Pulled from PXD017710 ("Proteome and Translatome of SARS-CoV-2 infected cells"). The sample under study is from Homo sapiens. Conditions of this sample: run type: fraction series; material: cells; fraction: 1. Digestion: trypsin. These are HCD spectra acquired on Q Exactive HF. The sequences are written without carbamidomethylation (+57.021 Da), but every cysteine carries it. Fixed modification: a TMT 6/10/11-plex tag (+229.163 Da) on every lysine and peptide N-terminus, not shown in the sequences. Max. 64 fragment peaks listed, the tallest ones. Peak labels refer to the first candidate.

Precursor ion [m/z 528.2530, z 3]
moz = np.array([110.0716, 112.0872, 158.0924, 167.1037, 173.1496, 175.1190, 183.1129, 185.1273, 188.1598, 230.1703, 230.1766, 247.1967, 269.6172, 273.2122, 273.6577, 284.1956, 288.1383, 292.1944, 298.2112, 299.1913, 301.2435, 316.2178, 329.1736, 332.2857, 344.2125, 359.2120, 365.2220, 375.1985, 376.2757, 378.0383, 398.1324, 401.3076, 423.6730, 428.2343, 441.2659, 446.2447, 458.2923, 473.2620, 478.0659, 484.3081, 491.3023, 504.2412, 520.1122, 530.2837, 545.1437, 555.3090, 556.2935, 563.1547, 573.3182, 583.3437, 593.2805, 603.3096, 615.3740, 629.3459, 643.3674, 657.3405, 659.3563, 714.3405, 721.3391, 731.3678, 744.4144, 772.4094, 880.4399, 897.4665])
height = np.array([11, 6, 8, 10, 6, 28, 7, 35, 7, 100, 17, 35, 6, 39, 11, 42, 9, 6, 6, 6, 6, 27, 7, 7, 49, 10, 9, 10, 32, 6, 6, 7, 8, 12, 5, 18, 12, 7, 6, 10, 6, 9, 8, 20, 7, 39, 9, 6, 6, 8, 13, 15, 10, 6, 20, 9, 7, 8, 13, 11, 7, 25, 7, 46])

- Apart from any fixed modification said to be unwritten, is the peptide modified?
  The answer is yes: oxidation on M3.

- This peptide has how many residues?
  Its length is 11 residues.

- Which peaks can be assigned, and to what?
  112.0872 (imm R-NH3) | 158.0924 (y(1)-NH3) | 175.1190 (y(1)) | 230.1703 (tag ion) | 359.2120 (b(1)) | 375.1985 (y(3)) | 428.2343 (b(2)-H2O) | 446.2447 (b(2)) | 504.2412 (y(4)) | 593.2805 (b(3)) | 603.3096 (y(5)) | 657.3405 (b(4)-CH4SO) | 714.3405 (y(6)-NH3) | 721.3391 (b(4)) | 731.3678 (y(6))

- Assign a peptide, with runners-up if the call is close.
  ESM[+15.9949]QMQVEAER
Confidence: almost certain
Other possibilities: none close

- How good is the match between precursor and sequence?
  Theoretical m/z = 528.2516, thus error = +2.6 ppm.

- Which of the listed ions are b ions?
  b1, b2, b3 and b4.